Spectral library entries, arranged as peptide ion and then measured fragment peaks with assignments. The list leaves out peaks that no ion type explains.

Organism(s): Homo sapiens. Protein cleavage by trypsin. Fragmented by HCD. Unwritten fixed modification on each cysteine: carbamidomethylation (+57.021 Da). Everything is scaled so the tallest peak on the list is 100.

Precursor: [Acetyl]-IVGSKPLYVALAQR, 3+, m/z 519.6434
```
[157.133, 8.67] internal AL-CO
[158.092, 3.77] y1-NH3
[175.119, 24.43] y1
[183.149, 9.09] internal PL-CO
[185.128, 5.08] internal AL
[211.144, 6.37] internal PL
[227.175, 3.80] a2
[235.144, 5.56] internal YV-CO
[249.159, 17.58] internal LY-CO
[263.139, 4.75] internal YV
[277.153, 5.51] internal LY
[286.150, 7.67] y2-NH3
[303.176, 7.86] y2
[312.688, 5.76] b6^2
[355.234, 9.06] internal VALA
[357.186, 3.85] y3-NH3
[374.211, 42.38] y3
[470.269, 4.24] y4-NH3
[473.278, 4.11] internal PLYV
[487.297, 51.76] y4
[509.308, 9.39] b5-H2O
[527.318, 20.87] b5
[558.335, 100.00] y5
[606.360, 3.80] b6-H2O
[624.370, 7.30] b6
[657.403, 66.46] y6
[719.445, 7.23] b7-H2O
[737.454, 21.01] b7
[820.465, 33.57] y7
[882.502, 4.62] b8-H2O
[900.516, 14.86] b8
[933.547, 4.06] y8
[1030.600, 34.20] y9
```
Confidence: 0.98

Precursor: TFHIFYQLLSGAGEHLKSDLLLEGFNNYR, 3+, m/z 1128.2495
```
[251.150, 15.77] internal HI
[368.172, 9.05] b3-H2O
[386.182, 100.00] b3
[398.219, 4.68] internal FHI
[471.272, 8.37] a4
[499.266, 46.52] b4
[566.268, 3.89] y4
[618.340, 5.48] a5
[646.335, 24.01] b5
[713.335, 3.37] y5
[770.358, 27.22] y6
[776.395, 3.57] y13-NH3^2
[781.404, 3.77] a6
[784.908, 3.81] y13^2
[809.399, 15.14] b6
[851.423, 5.08] b15^2
[899.401, 19.96] y7
[907.966, 3.79] b16^2
[909.980, 9.12] y15^2
[937.458, 14.31] b7
[972.013, 4.95] b17^2
[1003.013, 5.86] y17^2
[1012.486, 20.91] y8
[1038.532, 3.95] y18^2
[1045.542, 30.65] y27^3
[1050.541, 16.84] b8
[1067.043, 13.55] y19^2
[1073.043, 5.49] b19^2
[1110.559, 24.01] y20^2
[1122.247, 5.79] precursor-H2O^3
[1122.579, 13.33] precursor-NH3^3
[1125.571, 12.87] y9
[1163.626, 12.30] b9
[1167.099, 20.96] y21^2
[1186.127, 5.91] b21^2
[1223.642, 19.46] y22^2
[1238.655, 16.82] y10
[1242.671, 4.00] b22^2
[1250.657, 5.91] b10
[1279.161, 11.45] y23-NH3^2
[1287.672, 17.49] y23^2
[1307.191, 4.62] b23^2
[1353.682, 7.02] y11
[1360.698, 3.88] b12-H2O
[1369.203, 35.88] y24^2
[1378.717, 3.71] b12
[1433.732, 4.21] y25-H2O^2
[1434.229, 9.44] y25-NH3^2
[1440.713, 24.91] y12
[1442.734, 83.71] y25^2
[1490.771, 4.19] y26-NH3^2
[1499.277, 31.75] y26^2
[1564.780, 3.41] b14
[1567.807, 5.17] y27^2
[1568.808, 22.58] y13
[1681.892, 7.18] y14
[1818.952, 3.35] y15
```
Confidence: 0.99